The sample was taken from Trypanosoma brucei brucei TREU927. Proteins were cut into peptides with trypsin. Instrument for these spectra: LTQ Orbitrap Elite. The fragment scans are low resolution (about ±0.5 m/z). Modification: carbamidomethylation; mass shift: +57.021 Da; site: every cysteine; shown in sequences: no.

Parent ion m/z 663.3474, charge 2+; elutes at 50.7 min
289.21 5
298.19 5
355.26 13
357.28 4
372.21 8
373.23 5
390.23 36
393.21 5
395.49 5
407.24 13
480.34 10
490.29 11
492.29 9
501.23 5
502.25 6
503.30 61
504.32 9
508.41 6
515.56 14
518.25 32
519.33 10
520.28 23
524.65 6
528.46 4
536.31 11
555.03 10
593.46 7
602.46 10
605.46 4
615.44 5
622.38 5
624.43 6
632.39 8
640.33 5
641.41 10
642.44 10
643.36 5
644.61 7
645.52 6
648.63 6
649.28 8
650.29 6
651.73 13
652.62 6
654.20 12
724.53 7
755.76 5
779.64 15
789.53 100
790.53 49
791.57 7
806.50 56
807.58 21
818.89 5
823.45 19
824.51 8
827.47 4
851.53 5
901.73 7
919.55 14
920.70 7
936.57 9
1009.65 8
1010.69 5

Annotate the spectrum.
289.21 -> y2; 372.21 -> y3-18; 390.23 -> y3; 407.24 -> b3; 492.29 -> a4; 502.25 -> b4-18; 503.30 -> y4; 504.32 -> y4+i; 520.28 -> b4; 602.46 -> y5; 641.41 -> y6-18; 642.44 -> y6-17; 643.36 -> y6-17+i; 649.28 -> b5-18; 654.20 -> prec-18(2+); 806.50 -> y7; 807.58 -> y7+i; 823.45 -> b7; 824.51 -> b7+i; 919.55 -> y8; 920.70 -> y8+i; 936.57 -> b8

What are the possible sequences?
YDQLFGVLTNR
How sure: near certain, 99%

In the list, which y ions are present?
y2, y3, y4, y5, y7 and y8.